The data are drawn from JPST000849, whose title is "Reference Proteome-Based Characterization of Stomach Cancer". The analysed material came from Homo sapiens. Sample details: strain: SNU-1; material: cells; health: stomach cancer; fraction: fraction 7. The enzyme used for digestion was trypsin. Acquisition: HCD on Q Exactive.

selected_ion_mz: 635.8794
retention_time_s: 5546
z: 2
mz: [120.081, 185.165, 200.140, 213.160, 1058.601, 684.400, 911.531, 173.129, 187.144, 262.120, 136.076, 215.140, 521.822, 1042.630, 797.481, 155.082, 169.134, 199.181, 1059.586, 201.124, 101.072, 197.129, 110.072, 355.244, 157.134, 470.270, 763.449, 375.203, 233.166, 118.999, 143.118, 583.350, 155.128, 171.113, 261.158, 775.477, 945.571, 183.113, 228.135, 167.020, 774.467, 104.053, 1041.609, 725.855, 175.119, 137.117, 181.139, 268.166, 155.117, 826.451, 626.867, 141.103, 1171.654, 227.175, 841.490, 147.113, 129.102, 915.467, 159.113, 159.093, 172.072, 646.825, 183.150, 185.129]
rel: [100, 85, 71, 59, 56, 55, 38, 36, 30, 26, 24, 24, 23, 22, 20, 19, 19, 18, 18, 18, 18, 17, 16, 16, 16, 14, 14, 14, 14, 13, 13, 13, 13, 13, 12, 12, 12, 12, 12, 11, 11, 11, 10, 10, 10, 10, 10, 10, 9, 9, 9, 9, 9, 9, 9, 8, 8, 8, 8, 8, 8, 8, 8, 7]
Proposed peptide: VLFNITLDSIK[Label:13C(6)15N(2)]
ID confidence: 99%
Chemical formula: C53[13C]6H99N11[15N]2O17
Theoretical neutral mass: 1269.7424 Da
Precursor error: +1.5 ppm
Cleavages seen: 8 of 10
From protein: Chaperone Ric-8A (RIC8A, Q9NPQ8)
Precursor neutral mass: 1269.744 Da
Order not shown by the fragments: V1-L2, S9-I10
Interpreted peaks: 120.08 [immonium F], 185.17 [a2], 213.16 [b2], 1058.60 [y9], 684.40 [y6], 911.53 [y8], 797.48 [y7], 355.24 [y3], 470.27 [y4], 375.20 [LFN internal], 583.35 [y5], 155.13 [y1], 137.12 [y1-H2O], 626.87 [prec-H2O^2+]